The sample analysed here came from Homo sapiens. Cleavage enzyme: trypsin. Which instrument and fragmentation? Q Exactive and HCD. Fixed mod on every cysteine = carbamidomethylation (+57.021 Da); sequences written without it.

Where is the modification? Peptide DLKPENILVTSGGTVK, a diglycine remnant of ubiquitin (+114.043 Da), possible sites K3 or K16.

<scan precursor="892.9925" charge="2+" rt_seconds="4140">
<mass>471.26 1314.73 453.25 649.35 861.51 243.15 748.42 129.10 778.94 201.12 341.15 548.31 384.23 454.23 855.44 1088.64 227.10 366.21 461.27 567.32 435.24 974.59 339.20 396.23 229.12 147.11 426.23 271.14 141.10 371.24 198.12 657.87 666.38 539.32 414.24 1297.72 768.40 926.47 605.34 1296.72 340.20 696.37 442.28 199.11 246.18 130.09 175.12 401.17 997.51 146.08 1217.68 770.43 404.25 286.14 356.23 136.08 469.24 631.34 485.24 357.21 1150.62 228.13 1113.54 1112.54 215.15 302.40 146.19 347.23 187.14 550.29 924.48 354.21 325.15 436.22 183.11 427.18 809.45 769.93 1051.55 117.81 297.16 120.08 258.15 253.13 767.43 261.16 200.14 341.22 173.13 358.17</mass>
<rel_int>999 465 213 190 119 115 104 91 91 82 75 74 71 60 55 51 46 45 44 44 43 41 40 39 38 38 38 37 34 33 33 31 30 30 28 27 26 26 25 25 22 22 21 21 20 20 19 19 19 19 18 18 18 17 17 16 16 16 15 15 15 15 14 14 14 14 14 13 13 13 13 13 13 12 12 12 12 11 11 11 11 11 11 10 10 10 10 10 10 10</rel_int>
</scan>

The modification sits at K3, so the peptide is DLK[+114.0429]PENILVTSGGTVK. Modification at K3 explains b3 at 471.26, y7 at 649.35 and y13 at 1314.73; modification at K16 does not.

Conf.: firm, 99%
Fragment ions:
147.11  y1
246.18  y2
347.23  y3
404.25  y4
461.27  y5
548.31  y6
649.35  y7
748.42  y8
861.51  y9
974.59  y10
1088.64  y11
1217.68  y12
1314.73  y13
657.87  y13^2
778.94  y14^2
229.12  b2
471.26  b3
924.48  b7
129.10  y1-H2O
130.09  y1-NH3
631.34  y7-H2O
1296.72  y13-H2O
769.93  y14-H2O^2
770.43  y14-NH3^2
453.25  b3-H2O
454.23  b3-NH3
201.12  a2
199.11  int. PE-CO
200.14  int. NI-CO
227.10  int. PE
228.13  int. NI
258.15  int. GTV
340.20  int. K[+114.0429]P
341.15  int. PEN
341.22  int. NIL
356.23  int. LK[+114.0429]
469.24  int. K[+114.0429]PE
567.32  int. PENIL
666.38  int. PENILV
1297.72  y13-H2O M+1